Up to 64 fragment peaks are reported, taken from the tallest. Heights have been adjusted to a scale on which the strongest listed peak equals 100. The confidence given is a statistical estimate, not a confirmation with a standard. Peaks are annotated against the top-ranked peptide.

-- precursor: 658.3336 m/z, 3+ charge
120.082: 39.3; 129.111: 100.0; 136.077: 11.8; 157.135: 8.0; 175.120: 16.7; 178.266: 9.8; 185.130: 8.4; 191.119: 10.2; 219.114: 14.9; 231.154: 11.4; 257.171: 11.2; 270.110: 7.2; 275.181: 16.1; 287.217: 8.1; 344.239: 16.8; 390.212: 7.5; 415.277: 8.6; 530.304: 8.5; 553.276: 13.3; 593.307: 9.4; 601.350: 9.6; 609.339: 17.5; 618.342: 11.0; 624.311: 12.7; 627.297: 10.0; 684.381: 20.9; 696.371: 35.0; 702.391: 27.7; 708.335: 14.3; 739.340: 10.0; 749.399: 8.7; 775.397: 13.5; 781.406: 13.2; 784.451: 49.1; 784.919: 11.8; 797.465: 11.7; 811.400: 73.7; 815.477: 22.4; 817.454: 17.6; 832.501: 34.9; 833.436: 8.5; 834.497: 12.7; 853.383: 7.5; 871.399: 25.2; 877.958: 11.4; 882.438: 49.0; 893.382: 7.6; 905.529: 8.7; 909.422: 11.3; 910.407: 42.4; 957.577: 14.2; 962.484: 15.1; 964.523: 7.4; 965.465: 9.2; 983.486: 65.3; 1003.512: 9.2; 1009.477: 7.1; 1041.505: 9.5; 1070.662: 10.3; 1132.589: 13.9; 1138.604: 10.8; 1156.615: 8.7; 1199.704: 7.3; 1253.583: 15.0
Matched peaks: 120.082 = immonium F, 136.077 = immonium Y, 175.120 = y1, 593.307 = y5, 601.350 = b6-H2O, 627.297 = y11++, 702.391 = b7-H2O, 708.335 = y6, 817.454 = b8, 853.383 = y7-H2O, 871.399 = y7, 1041.505 = y9, 1253.583 = y11
Top candidate: HAPVLTTPDGLYDEFAAR (good, 90%)
Error: +5.0 ppm; Share of listed intensity explained: 19%; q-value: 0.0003; From protein: Transcription-repair-coupling factor (mfd, Q2K8F7)

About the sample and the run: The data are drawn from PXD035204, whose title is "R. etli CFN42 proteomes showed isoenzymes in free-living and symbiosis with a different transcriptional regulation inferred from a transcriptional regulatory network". Organism of origin: Rhizobium etli CFN 42. Experimental condition: strain: CFN42; material: bacteroids from root nodules; setting: symbiosis with Phaseolus vulgaris; time: 18 days post-inoculation. Digestion of the proteins employed trypsin. The measurements used LTQ as the mass spectrometer and HCD for fragmentation.